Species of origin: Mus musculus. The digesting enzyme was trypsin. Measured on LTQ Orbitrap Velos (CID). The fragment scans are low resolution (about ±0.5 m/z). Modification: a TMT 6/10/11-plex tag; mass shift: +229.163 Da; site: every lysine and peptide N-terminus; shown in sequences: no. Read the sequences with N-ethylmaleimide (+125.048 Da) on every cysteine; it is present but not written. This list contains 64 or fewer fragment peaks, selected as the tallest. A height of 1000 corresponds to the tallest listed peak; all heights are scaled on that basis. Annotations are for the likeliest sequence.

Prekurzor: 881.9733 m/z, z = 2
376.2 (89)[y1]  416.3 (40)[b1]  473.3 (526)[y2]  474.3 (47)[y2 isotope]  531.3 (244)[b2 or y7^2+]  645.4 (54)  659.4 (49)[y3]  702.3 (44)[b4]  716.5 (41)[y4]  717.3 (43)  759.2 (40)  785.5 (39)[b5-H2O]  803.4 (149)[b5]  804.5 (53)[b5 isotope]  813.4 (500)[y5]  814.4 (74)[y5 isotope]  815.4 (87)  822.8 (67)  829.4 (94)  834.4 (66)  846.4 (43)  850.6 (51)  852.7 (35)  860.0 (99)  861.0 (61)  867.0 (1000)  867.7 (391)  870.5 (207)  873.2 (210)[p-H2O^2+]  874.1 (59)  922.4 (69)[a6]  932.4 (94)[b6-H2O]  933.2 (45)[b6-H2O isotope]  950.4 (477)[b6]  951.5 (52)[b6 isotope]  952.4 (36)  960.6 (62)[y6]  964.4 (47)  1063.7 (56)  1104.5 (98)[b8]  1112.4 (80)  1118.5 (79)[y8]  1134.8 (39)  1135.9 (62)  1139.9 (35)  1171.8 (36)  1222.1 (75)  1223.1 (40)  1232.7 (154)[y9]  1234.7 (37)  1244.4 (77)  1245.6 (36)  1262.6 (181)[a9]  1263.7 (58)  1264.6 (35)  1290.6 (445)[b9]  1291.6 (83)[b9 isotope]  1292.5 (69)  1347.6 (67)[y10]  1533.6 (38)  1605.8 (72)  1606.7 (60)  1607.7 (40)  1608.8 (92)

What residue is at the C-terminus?
Lysine, i.e. K.

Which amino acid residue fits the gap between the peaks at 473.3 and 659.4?
Difference 186.1, in line with tryptophan (W) (residue mass 186.1).

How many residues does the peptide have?
11 residues in total.

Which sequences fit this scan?
- WDNGTFPGWPK [almost certain, 99%]

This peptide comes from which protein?
Splicing factor 3A subunit 3 (Sf3a3, Q9D554), residues 221 to 231.

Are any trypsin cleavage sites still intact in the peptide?
Missed cleavages: none.

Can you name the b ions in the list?
b1, b4, b5, b6, b8 and b9.